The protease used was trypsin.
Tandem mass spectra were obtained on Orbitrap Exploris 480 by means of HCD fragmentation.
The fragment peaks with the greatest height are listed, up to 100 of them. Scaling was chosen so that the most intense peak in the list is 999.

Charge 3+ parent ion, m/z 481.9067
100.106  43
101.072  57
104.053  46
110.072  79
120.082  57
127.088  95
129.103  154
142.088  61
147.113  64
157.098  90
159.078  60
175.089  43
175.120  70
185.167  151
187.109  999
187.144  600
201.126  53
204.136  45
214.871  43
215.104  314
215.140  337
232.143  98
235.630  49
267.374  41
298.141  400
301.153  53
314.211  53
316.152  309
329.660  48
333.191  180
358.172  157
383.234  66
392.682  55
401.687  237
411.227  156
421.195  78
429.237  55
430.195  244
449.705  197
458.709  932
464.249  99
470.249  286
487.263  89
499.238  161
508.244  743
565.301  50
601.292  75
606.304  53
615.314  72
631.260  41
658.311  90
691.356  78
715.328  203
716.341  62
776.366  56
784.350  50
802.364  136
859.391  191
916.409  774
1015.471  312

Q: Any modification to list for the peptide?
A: The answer is no.

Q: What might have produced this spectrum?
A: DVTIVGGSGGMHTGR
Estimated confidence: 0.99
Also possible: none close

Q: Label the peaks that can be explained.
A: {"104.053": "imm(M)", "110.072": "imm(H)", "129.103": "internal VG-CO", "157.098": "internal VG", "159.078": "internal TG", "175.120": "y1", "187.109": "a2", "187.144": "internal TI-CO", "201.126": "internal VT", "215.104": "b2", "215.140": "internal TI", "232.143": "y2", "235.630": "y4++", "298.141": "b3-H2O", "301.153": "y5++", "314.211": "internal VTI", "316.152": "b3", "329.660": "y6++", "333.191": "y3", "358.172": "y7++", "392.682": "y8-H2O++", "401.687": "y8++", "411.227": "b4-H2O", "421.195": "y9-H2O++", "429.237": "b4", "430.195": "y9++", "449.705": "y10-H2O++", "458.709": "y10++", "470.249": "y4", "499.238": "y11-H2O++", "508.244": "y11++", "601.292": "y5", "606.304": "y13-H2O++", "615.314": "y13++", "658.311": "y6", "715.328": "y7", "784.350": "y8-H2O", "802.364": "y8", "859.391": "y9", "916.409": "y10", "1015.471": "y11"}

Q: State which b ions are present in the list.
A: b2, b3 and b4.

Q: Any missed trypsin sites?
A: There are none.